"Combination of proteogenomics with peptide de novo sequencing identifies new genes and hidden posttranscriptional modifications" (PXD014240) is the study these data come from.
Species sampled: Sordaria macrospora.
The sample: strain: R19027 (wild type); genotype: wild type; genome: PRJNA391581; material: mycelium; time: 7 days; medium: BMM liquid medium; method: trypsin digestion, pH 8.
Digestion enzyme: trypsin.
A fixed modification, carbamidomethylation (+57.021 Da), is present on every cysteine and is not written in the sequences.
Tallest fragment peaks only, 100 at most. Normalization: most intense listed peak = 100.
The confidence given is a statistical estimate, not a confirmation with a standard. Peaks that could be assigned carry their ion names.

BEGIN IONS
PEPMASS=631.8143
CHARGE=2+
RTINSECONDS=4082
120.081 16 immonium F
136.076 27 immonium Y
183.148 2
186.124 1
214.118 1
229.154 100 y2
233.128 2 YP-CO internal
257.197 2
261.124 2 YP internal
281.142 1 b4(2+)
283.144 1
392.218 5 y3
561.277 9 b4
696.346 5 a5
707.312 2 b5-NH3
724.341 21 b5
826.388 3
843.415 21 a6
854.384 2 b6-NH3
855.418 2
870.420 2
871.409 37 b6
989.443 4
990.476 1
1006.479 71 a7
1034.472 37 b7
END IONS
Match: REFQYFYPL
P(correct): 0.99
Modifications: none; Calculated monoisotopic mass: 1261.6132 Da; Bonds covered: 4 of 8; Protein: leucine--tRNA ligase (SMACR_08166, A0A8S8ZKG9); Location: 705-713; Species: Sordaria macrospora; Precursor neutral mass: 1261.614 Da; Residues whose order the peaks leave open: R1-Q4, P8-L9